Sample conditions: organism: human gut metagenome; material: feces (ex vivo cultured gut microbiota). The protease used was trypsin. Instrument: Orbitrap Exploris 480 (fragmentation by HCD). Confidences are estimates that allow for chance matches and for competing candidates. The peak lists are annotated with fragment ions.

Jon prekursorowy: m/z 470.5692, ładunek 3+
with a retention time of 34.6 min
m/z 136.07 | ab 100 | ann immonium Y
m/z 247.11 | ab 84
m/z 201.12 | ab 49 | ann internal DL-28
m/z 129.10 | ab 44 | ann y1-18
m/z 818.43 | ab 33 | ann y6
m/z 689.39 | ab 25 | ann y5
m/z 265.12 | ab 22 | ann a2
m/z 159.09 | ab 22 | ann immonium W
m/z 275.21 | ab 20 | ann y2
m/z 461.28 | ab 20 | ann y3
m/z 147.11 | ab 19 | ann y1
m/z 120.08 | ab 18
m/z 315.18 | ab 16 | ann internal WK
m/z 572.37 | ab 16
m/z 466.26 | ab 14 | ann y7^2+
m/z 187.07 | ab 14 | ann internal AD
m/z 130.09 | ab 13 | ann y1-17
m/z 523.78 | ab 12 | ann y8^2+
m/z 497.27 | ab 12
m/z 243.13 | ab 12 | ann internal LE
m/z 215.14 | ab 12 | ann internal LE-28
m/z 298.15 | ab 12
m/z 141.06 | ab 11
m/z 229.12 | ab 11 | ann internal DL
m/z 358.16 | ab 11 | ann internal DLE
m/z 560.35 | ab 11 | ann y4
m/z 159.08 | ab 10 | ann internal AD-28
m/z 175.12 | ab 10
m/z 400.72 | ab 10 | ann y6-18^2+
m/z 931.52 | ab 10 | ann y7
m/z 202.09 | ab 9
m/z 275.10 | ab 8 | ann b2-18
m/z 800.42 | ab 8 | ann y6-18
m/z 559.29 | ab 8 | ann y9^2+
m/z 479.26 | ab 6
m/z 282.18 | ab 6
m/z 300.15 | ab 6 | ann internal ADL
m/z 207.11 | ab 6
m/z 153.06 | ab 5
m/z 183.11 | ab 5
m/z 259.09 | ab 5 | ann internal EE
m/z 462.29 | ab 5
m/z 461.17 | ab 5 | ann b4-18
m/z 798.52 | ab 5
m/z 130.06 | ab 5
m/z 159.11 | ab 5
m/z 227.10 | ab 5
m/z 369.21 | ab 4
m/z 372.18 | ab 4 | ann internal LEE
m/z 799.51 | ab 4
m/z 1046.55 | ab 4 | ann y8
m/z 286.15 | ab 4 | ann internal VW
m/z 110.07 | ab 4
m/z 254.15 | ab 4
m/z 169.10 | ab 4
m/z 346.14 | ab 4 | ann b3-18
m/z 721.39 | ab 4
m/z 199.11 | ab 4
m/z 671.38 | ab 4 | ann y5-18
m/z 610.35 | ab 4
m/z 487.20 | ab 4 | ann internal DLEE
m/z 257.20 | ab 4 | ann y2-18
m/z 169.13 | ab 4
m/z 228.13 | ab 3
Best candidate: EYADLEEVWKK, probability 99%
Mods: none | Elemental formula: C65H96N14O21 | Monoisotopic mass: 1408.6874 Da | Mass error: -1.2 ppm | Matched intensity: 69% | Bond coverage: 9 of 10 | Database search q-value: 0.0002 | Measured neutral mass: 1408.686 Da | Stretches of unproven order: E1-Y2